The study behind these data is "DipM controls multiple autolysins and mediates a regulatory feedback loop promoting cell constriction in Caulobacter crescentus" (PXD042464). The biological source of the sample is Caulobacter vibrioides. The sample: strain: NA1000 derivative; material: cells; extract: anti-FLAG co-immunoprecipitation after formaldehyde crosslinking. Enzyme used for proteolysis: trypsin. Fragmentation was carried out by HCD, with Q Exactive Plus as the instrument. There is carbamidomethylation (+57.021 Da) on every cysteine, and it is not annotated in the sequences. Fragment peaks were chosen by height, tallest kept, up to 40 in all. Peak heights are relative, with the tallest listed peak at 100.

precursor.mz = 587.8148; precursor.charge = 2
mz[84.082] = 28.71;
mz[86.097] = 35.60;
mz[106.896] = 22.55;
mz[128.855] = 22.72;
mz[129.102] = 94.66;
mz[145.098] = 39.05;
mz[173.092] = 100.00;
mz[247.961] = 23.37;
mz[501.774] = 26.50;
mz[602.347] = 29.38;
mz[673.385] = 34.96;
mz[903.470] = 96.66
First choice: TAVTEAMKAPR (very likely, 90%)
Modifications: none; Calculated monoisotopic mass: 1173.6176 Da; Matched intensity: 64%; Cleavages seen: 4 of 10; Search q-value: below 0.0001; Protein: DNA topoisomerase 1 (topA, A0A0H3CA12); Organism: Caulobacter vibrioides; Measured neutral mass: 1173.615 Da
What each peak is:
mz[84.082] = 28.71 [imm(K-NH3)];
mz[86.097] = 35.60 [unknown];
mz[106.896] = 22.55 [unknown];
mz[128.855] = 22.72 [unknown];
mz[129.102] = 94.66 [unknown];
mz[145.098] = 39.05 [a2];
mz[173.092] = 100.00 [b2];
mz[247.961] = 23.37 [unknown];
mz[501.774] = 26.50 [y9^2+];
mz[602.347] = 29.38 [y5];
mz[673.385] = 34.96 [y6];
mz[903.470] = 96.66 [b9]